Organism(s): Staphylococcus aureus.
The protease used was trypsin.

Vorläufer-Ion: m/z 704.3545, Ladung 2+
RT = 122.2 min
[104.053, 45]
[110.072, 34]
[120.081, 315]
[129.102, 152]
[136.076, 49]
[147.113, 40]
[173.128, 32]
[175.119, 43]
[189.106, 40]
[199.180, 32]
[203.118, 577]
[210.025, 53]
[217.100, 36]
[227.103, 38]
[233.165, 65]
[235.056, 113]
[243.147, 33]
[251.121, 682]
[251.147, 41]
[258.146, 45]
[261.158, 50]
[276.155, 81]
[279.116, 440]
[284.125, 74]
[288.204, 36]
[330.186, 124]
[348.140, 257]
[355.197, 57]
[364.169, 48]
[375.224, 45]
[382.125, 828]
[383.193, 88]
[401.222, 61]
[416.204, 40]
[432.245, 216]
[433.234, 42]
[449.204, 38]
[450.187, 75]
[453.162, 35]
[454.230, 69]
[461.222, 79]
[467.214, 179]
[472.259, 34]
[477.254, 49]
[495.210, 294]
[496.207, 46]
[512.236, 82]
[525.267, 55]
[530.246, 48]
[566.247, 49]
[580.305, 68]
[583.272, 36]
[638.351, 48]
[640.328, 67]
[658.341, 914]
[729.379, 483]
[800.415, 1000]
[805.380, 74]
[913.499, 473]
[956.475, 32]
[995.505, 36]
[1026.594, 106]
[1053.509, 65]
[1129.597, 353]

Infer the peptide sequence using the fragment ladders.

The precursor at m/z 704.3545 with charge 2+ has a neutral mass of 1406.694 Da.

y ladder, read from the C-terminal end, beginning with water plus a proton (19.018):
y1 147.113: +128.095 = K
y2 276.155: +129.042 = E
y3 375.224: +99.069 = V
y4 432.245: +57.021 = G
y6 658.341: +226.096 = perhaps E + P (order unknown)
y7 729.379: +71.038 = A
y8 800.415: +71.036 = A
y9 913.499: +113.084 = L/I
y(n) 1129.597: +216.098 = a stretch of undetermined residues
Remaining mass between the last y ion and MH+: 278.10 = perhaps D + Y, or F + M (order unknown)

In the b series, reading runs from the N-terminus and begins at a proton (1.007):
b2 279.116: +278.109 = perhaps D + Y, or F + M (order unknown)
b3 382.125: +103.009 = C
b4 495.210: +113.085 = L/I

That gives <278.109>CLLAA<226.096>GVEK; these steps do not settle the rest. Any L could be I.

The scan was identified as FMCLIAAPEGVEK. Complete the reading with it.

FM accounts for the 278.109 gap (calc. 278.109).
PE accounts for the 226.096 gap (calc. 226.095).
The peptide's calculated mass is 1406.694 Da.

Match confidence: 99%
Fragment ions: 147.11 (y1+) | 276.16 (y2+) | 375.22 (y3+) | 432.25 (y4+) | 658.34 (y6+) | 729.38 (y7+) | 800.42 (y8+) | 913.50 (y9+) | 1129.60 (y11+) | 279.12 (b2+) | 382.13 (b3+) | 495.21 (b4+) | 129.10 (y1-H2O+) | 258.15 (y2-H2O+) | 640.33 (y6-H2O+) | 251.12 (a2+) | 467.21 (a4+) | 189.11 (CL-CO internal) | 217.10 (CL internal) | 227.10 (PE internal) | 235.06 (MC internal) | 284.13 (PEG internal) | 330.19 (CLI internal) | 348.14 (MCL internal) | 383.19 (PEGV internal) | 401.22 (CLIA internal) | 461.22 (MCLI internal) | 512.24 (PEGVE internal) | 104.05 (imm M) | 120.08 (imm F)